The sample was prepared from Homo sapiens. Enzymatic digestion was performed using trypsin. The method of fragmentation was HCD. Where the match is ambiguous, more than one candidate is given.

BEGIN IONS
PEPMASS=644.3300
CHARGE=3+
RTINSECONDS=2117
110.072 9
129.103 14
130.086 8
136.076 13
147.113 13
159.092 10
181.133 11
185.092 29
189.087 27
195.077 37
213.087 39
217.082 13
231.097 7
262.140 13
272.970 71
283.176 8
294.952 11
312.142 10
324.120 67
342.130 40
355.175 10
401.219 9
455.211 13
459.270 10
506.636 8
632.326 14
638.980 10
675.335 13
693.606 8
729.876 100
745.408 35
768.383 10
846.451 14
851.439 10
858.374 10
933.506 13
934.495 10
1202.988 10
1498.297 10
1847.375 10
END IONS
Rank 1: [Acetyl]-STELPGKNESTIEQIDK (0.90)
Mods: acetylation on the N-terminus | Theoretical neutral mass: 1929.9531 Da | Protein match: Tyrosine-protein phosphatase non-receptor type 12 (PTPN12, Q05209) | Position in protein: 412-428 | Species: Homo sapiens | Residues whose order the peaks leave open: S1-T2, E3-L4, P5-S10, E13-I15
Assigned peaks: 147.11 is y1, 262.14 is y2, 632.33 is y5, 745.41 is y6, 846.45 is y7, 729.88 is y13^2, 231.10 is b2, 129.10 is y1-18, 130.09 is y1-17, 213.09 is b2-18, 342.13 is b3-18, 455.21 is b4-18, 851.44 is b8-18, 189.09 is internal-ST, 217.08 is internal-ES, 283.18 is internal-PGK